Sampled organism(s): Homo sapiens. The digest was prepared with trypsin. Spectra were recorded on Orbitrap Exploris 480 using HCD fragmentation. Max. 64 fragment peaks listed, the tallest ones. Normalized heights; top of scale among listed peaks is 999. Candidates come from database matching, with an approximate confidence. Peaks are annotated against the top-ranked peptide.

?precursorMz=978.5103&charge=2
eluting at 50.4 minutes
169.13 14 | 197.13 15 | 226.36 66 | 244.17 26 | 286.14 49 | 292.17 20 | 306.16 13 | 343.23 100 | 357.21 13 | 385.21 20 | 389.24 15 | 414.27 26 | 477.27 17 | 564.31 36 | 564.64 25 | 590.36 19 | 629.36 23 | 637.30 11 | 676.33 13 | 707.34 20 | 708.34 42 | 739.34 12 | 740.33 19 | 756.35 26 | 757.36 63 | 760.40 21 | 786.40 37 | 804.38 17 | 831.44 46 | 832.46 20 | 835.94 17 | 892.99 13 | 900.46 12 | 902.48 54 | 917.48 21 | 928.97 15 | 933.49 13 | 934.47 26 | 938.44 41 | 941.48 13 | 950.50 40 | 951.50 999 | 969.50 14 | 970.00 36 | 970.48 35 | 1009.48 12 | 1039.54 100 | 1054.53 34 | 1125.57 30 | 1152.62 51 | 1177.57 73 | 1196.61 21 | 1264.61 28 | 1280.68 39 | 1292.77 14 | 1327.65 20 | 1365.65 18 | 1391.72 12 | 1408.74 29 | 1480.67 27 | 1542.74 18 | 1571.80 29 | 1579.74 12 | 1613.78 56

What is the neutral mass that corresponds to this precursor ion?
Mass (neutral) 1955.006 Da, computed as (m/z − 1.00728) × 2.

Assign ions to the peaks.
286.14 -> b3+, 343.23 -> y3+, 357.21 -> a4+, 385.21 -> b4+, 414.27 -> y4+, 629.36 -> y6+, 676.33 -> b6+, 760.40 -> y7+, 786.40 -> y14++, 804.38 -> b7+, 831.44 -> y8+, 835.94 -> y15++, 900.46 -> y16++, 902.48 -> y9+, 917.48 -> b8+, 928.97 -> y17++, 969.50 -> parent-H2O++, 970.00 -> parent-NH3++, 1039.54 -> y10+, 1054.53 -> b9+, 1125.57 -> b10+, 1152.62 -> y11+, 1196.61 -> b11+, 1280.68 -> y12+, 1327.65 -> b12+, 1391.72 -> y13-NH3+, 1408.74 -> y13+, 1542.74 -> b14+, 1571.80 -> y14+, 1613.78 -> b15+

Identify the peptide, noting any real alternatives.
VGEVYQQLHAAMSQAPVK
P(correct): 90%
Probable second peptide in the scan: QSYVDTSPAAPVSYADMR/2 at m/z 979.45, with 306.16 -> y2+, 938.44 -> y8+, 1009.48 -> y9+, 1177.57 -> y11+, 1365.65 -> y13+, 1480.67 -> y14+, 1579.74 -> y15+